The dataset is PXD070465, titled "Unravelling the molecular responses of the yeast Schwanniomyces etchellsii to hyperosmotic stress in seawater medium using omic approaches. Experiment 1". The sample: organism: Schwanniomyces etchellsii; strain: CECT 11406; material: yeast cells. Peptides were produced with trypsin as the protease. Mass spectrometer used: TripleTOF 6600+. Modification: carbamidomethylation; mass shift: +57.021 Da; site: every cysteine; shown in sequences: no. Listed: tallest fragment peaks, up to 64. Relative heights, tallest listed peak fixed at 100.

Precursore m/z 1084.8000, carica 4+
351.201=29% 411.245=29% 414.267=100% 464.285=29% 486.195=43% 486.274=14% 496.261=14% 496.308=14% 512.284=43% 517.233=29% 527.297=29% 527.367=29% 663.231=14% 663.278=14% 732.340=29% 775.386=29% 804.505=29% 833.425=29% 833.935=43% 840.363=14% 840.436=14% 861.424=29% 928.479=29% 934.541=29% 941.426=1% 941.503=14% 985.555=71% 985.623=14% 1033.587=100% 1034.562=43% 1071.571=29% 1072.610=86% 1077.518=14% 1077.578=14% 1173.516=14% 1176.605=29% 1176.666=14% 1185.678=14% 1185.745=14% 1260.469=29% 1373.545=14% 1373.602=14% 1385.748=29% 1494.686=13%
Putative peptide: AAIRDPNPVVFLENEILYGESFEMSEEALSPDFVLPIGK
Confidence: tentative, 60%
Other contenders: something else, tentative, 40%
Precursor neutral mass: 4335.171 Da
Peak labels:
1033.587,b10
414.267,y4
1072.610,y10
985.555,y9
527.297,b5
833.425,b15++
1385.748,y13
1185.678,y11